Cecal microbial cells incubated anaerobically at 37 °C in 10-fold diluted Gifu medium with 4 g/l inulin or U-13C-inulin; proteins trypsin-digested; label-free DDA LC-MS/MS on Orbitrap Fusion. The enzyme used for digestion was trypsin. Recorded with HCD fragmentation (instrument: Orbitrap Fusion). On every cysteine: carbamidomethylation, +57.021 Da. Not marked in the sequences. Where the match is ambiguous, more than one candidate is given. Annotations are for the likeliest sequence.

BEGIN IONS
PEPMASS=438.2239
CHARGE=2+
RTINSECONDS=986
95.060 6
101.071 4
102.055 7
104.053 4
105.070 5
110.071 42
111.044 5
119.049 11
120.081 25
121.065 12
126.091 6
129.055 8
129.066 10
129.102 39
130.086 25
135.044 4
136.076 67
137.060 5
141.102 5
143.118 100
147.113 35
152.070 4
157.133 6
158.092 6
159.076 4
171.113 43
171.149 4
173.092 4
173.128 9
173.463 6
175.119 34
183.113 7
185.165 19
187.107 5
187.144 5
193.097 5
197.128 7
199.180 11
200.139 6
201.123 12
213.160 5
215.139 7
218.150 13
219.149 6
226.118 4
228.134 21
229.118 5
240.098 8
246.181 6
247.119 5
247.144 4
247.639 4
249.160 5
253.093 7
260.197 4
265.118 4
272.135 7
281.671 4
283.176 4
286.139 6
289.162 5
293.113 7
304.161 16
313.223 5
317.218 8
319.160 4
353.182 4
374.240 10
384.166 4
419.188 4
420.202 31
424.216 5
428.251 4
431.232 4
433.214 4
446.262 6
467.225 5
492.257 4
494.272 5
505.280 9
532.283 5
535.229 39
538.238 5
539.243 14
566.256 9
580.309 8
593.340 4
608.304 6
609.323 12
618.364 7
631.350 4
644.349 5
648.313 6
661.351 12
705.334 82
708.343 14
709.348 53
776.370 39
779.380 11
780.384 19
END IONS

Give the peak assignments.
104.053 [imm M]; 143.118 [a2]; 158.092 [y1-NH3]; 171.113 [b2]; 175.119 [y1]; 200.139 [a3]; 228.134 [b3]; 272.135 [y2-NH3]; 286.139 [int. GID]; 289.162 [y2]; 420.202 [y3]; 535.229 [y4]; 648.313 [y5]; 705.334 [y6]; 776.370 [y7]

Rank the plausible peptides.
* VAGIDMNR, 99%

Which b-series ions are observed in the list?
b2 and b3.

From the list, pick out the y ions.
y1, y2, y3, y4, y5, y6 and y7.

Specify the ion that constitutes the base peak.
At m/z 143.118: a2, corresponding to the first 2 residues (VA), charge 1+, minus CO.